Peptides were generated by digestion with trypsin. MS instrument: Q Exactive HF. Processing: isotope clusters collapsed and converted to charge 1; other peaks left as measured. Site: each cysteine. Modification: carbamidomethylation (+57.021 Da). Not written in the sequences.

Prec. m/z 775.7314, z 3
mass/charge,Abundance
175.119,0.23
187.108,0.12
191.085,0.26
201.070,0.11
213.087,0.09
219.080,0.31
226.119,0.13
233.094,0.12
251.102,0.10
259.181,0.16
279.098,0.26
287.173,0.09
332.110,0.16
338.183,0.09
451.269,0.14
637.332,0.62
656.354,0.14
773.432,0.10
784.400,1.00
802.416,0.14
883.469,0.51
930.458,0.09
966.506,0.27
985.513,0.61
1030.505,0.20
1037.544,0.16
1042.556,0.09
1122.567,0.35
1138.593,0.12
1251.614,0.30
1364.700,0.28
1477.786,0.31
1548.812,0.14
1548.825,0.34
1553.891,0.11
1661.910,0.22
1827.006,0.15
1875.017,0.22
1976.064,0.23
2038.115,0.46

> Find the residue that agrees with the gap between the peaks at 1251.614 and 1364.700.
The two peaks differ by 113.086; this matches leucine or isoleucine (L/I), residue mass 113.084.

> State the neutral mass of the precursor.
Using (m/z − 1.00728) × 3, the mass is 2324.172 Da.

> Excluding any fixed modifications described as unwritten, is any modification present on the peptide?
No, nothing to report.

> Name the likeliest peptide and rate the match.
MSMTGGVLALIEHPDQWQALK, high, 99%

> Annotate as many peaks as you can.
191.085 a2 | 201.070 b2-18 | 219.080 b2 | 332.110 b3-18 | 773.432 y6 | 985.513 y8 | 1122.567 y9 | 1251.614 y10 | 1364.700 y11 | 1477.786 y12 | 1548.812 y13 | 1661.910 y14 | 1875.017 y17 | 1976.064 y18

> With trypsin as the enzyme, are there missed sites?
Missed cleavages: none.

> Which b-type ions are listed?
b2.